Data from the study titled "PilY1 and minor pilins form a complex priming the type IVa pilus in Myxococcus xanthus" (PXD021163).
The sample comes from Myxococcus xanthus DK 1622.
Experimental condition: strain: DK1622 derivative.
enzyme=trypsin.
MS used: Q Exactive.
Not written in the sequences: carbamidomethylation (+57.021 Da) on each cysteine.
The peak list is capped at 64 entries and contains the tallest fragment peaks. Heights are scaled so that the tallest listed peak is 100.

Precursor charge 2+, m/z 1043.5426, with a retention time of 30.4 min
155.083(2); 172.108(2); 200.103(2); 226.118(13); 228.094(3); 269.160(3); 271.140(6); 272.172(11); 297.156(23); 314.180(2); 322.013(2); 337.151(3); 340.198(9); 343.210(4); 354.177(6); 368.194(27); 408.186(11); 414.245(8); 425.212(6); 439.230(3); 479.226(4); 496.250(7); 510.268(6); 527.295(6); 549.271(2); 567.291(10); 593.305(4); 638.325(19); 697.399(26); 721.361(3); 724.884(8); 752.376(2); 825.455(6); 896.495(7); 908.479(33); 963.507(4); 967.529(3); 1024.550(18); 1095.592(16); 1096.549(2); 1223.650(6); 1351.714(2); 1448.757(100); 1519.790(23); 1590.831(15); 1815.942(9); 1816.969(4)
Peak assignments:
155.08	internal PG
172.11	internal AQ-CO
200.10	internal AQ
226.12	internal QP
271.14	b3
272.17	y2
297.16	internal AQP
340.20	a4
343.21	y3
354.18	internal PQQ
368.19	b4
408.19	b5-NH3
414.25	y4
425.21	b5
479.23	b6-NH3
496.25	b6
549.27	b7-H2O
567.29	b7
638.33	b8
697.40	y7
724.88	y15 2+
825.46	y8
896.50	y9
908.48	y20 2+
963.51	y21-H2O 2+
967.53	y10
1024.55	y11
1095.59	y12
1223.65	y13
1351.71	y14
1448.76	y15
1519.79	y16
1590.83	y17
1815.94	y20
Match: AAQPGAAAPQQAGAAQPSVAAPR
Conf.: 0.99
Modified residues: none
Molecular formula: C88H144N30O29
Monoisotopic mass: 2085.0715 Da
Precursor mass error: -0.4 ppm
Intensity explained: 91%
Cleavages seen: 17 of 22
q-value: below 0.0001
Species: Myxococcus xanthus
Observed mass: 2085.071 Da
Order taken from the database: A1-Q3, P17-V19, P22-R23